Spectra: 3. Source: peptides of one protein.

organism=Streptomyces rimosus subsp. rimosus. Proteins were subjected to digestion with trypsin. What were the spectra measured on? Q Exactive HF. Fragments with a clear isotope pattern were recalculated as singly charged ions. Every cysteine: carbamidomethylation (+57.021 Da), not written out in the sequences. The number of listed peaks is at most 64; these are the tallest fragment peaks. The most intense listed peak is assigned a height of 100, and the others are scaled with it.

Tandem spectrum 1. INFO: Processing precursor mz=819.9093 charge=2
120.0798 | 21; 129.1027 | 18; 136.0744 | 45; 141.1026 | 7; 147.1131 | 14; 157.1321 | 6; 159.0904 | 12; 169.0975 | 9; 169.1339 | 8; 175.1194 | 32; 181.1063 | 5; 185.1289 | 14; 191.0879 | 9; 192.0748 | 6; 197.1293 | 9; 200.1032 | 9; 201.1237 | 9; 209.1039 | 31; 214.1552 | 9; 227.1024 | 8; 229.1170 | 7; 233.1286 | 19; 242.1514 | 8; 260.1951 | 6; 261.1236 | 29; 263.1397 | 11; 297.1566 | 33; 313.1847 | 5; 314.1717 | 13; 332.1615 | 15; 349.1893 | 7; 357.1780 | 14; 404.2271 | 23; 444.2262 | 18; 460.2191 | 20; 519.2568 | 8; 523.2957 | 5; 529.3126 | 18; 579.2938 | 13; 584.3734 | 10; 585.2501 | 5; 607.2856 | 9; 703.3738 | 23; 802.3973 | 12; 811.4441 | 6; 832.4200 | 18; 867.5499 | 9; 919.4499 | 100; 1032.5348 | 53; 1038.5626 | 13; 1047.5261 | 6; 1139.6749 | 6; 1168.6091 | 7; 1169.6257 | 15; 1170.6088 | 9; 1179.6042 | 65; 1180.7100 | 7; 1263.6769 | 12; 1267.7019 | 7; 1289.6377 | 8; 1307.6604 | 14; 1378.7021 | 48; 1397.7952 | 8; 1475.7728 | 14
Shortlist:
* YPAQFISEAIDQTR (0.99)
Fragment annotation:
120.0798: Imm-F
136.0744: Imm-Y
141.1026: internal PA-CO
157.1321: internal AI-CO
169.0975: internal PA
175.1194: y1
185.1289: internal AI
200.1032: internal AQ
201.1237: internal IS
229.1170: internal ID
233.1286: a2
261.1236: b2
297.1566: internal PAQ
314.1717: internal EAI
332.1615: b3
357.1780: internal IDQ
404.2271: y3
444.2262: internal PAQF
460.2191: b4
519.2568: y4
579.2938: a5
607.2856: b5
703.3738: y6
832.4200: y7
919.4499: y8
1032.5348: y9
1179.6042: y10
1289.6377: y11-H2O
1307.6604: y11
1378.7021: y12

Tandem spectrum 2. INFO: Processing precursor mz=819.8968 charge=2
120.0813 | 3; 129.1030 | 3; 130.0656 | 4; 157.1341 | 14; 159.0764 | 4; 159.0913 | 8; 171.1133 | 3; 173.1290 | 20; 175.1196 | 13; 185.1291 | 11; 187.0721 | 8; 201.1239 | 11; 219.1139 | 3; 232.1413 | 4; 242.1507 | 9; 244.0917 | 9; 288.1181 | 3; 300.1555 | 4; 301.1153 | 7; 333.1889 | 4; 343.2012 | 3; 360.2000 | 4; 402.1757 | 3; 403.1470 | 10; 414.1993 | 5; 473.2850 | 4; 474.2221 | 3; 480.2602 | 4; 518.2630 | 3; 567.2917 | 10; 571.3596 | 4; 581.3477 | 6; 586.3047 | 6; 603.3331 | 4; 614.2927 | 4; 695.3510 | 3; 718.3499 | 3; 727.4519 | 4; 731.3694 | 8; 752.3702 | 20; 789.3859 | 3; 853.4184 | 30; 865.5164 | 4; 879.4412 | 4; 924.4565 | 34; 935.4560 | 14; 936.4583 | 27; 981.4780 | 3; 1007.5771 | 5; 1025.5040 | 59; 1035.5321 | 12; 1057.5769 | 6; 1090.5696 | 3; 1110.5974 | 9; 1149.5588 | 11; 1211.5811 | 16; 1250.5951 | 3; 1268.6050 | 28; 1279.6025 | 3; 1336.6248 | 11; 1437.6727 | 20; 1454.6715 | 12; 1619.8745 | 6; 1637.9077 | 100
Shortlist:
* ALGEGWTATGQSFTGR (0.99)
Fragment annotation:
120.0813: Imm-F
157.1341: a2
159.0764: internal TG
159.0913: Imm-W
171.1133: internal LG
175.1196: y1
185.1291: b2
187.0721: internal GE
232.1413: y2
242.1507: b3
244.0917: internal GEG
300.1555: internal LGE
333.1889: y3
480.2602: y4
567.2917: y5
586.3047: a6
614.2927: b6
695.3510: y6
752.3702: y7
853.4184: y8
924.4565: y9
1025.5040: y10
1211.5811: y11
1250.5951: y12-H2O
1268.6050: y12
1454.6715: y14

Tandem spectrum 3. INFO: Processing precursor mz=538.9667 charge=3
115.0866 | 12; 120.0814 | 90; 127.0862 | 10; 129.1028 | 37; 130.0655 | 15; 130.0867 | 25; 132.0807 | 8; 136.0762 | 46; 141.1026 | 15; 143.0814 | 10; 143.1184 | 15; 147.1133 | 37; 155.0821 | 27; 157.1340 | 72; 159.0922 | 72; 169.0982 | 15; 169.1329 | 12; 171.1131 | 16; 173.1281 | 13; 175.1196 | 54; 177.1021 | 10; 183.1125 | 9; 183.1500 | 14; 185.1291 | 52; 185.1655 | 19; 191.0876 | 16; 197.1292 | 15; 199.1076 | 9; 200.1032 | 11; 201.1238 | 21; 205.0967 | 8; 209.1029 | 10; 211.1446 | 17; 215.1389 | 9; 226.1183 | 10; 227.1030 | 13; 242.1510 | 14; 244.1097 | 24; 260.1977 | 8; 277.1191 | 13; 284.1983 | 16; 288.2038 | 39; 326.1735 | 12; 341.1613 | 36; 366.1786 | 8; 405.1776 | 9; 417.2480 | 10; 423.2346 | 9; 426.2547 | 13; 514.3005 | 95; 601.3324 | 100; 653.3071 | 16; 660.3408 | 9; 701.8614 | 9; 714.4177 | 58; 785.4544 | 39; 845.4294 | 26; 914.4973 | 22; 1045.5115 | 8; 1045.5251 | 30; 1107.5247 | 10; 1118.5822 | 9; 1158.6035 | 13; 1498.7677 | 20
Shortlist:
* ALVAAAGFEALSPELR (0.99)
Fragment annotation:
115.0866: internal AA-CO
120.0814: Imm-F
143.0814: internal AA
143.1184: internal VA-CO
157.1340: a2
171.1131: internal VA
173.1281: internal LS-CO
175.1196: y1
177.1021: internal GF-CO
183.1125: internal LS-H2O
185.1291: b2
199.1076: internal PE-CO
200.1032: internal AAG
201.1238: internal LS
205.0967: internal GF
227.1030: internal PE
242.1510: internal VAA
277.1191: internal FE
284.1983: b3
288.2038: y2
405.1776: internal AGFE
417.2480: y3
514.3005: y4
601.3324: y5
714.4177: y6
785.4544: y7
914.4973: y8
1118.5822: y10

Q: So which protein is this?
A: Isoleucine--tRNA ligase (ileS, A0ABY3Z8U7).

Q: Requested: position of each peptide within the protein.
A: ALGEGWTATGQSFTGR (271-286), YPAQFISEAIDQTR (549-562), ALVAAAGFEALSPELR (831-846).

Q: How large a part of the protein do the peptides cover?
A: In residues: 46 of 1046, or 4%.